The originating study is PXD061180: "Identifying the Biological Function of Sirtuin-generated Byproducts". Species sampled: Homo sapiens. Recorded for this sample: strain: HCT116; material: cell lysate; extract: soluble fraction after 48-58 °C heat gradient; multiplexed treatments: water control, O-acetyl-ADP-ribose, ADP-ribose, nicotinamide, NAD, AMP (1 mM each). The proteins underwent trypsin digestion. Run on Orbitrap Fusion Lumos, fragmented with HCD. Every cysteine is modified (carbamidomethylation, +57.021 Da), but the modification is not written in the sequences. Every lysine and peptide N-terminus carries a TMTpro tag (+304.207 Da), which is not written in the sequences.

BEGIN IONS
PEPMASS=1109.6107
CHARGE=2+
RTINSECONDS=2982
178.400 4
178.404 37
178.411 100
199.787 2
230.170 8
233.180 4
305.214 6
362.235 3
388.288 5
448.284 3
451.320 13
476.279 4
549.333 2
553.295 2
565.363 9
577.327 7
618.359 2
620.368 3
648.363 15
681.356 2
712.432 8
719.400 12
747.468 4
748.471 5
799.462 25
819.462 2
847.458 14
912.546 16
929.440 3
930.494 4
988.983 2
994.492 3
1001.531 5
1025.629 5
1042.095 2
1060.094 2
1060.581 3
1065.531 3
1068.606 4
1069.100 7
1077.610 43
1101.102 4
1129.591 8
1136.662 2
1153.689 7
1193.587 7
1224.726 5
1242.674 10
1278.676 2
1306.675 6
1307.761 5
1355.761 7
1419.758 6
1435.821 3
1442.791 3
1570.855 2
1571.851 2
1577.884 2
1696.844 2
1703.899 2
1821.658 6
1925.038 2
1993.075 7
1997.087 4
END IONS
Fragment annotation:
451.320  y(1)
565.363  y(2)
712.432  y(3)
799.462  y(4)
912.546  y(5)
1025.629  y(6)
1153.689  y(7)
1224.726  y(8)
1570.855  y(11)
362.235  b(1)
476.279  b(2)
577.327  b(3)
648.363  b(4)
719.400  b(5)
847.458  b(6)
994.492  b(7)
1065.531  b(8)
1193.587  b(9)
1306.675  b(10)
1419.758  b(11)
1136.662  y(7)-17
1307.761  y(9)-64
1435.821  y(10)-64
930.494  b(7)-64
1001.531  b(8)-64
1129.591  b(9)-64
1242.674  b(10)-64
1355.761  b(11)-64
1442.791  b(12)-64
1703.899  b(14)-64
448.284  a(2)
549.333  a(3)
620.368  a(4)
819.462  a(6)
1278.676  a(10)
1077.610  prec-64^2+
1101.102  prec-17^2+
305.214  whole tag
1571.851  y(11) 13C
Sequences that fit: {"GNTAAQM(+15.99)AQILSFNK": "almost certain, 99%"}
Molecular formula: C84[13C]14H162N22[15N]4O29S; Precursor mass error: -0.2 ppm; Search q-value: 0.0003; Protein match: Serpin B6 (SERPINB6, P35237); Observed mass: 2217.207 Da